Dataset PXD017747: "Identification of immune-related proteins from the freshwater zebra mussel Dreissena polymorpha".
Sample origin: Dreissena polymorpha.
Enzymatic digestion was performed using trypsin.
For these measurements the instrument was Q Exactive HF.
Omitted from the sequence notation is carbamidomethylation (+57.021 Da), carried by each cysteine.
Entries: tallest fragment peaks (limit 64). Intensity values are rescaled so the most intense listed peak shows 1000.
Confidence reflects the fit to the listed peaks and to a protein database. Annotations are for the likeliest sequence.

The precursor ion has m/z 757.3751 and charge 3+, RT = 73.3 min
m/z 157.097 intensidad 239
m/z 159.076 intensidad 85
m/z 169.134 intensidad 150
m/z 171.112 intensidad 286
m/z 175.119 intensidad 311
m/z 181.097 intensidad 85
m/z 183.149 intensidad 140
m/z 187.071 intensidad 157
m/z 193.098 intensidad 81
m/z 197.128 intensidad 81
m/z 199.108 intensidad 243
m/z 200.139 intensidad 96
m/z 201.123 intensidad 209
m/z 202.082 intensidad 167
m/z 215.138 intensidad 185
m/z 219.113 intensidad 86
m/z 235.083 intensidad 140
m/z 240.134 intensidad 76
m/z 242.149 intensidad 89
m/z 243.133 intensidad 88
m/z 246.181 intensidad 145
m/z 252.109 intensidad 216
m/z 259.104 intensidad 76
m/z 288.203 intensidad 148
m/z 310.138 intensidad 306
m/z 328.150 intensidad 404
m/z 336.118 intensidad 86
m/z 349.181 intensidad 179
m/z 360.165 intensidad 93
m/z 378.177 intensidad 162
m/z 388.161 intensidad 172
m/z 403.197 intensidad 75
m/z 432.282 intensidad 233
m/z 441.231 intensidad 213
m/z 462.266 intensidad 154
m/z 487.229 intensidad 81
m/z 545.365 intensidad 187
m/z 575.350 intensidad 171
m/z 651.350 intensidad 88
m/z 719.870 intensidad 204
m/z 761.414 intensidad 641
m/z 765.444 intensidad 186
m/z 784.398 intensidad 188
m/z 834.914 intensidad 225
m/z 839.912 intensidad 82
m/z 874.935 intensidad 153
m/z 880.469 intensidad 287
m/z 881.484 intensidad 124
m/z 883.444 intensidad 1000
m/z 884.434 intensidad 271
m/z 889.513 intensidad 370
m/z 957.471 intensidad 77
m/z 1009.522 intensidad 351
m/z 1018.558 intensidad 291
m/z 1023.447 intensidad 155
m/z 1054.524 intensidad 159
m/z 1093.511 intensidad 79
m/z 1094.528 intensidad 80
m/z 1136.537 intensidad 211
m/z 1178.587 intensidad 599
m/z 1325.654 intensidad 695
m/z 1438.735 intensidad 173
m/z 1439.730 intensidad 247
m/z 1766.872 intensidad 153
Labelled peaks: {"175.119": "y1 +R", "349.181": "y3 +SS", "462.266": "y4 +L", "575.350": "y5 +L", "761.414": "y7 +GE", "889.513": "y8 +K", "1018.558": "y9 +E", "1178.587": "y10 +C", "1325.654": "y11 +F", "1438.735": "y12 +L", "719.870": "y12++", "784.398": "y13++ +E", "834.914": "y14++ +T", "883.444": "y15++ +P", "157.097": "b2 +VG", "874.935": "y15-NH3++", "487.229": "b6-H2O", "159.076": "GE-CO internal", "171.112": "PT-CO internal", "181.097": "PT-H2O internal", "187.071": "GE internal", "199.108": "PT internal", "201.123": "LS internal", "202.082": "GSG internal", "215.138": "EL-CO internal", "243.133": "EL internal", "259.104": "GSGG internal", "310.138": "PTE-H2O internal", "328.150": "PTE internal", "403.197": "GFPT internal", "441.231": "PTEL internal", "1439.730": "y12 isotope"}
Match: VGSGGFPTELFCEKGELLSSR
Certainty: confident
Chemical formula: C99H156N26O33S
Calculated mass: 2269.1049 Da
Mass error: -0.6 ppm
Share of listed intensity explained: 64%
Bonds covered: 14 of 20
Observed mass: 2269.103 Da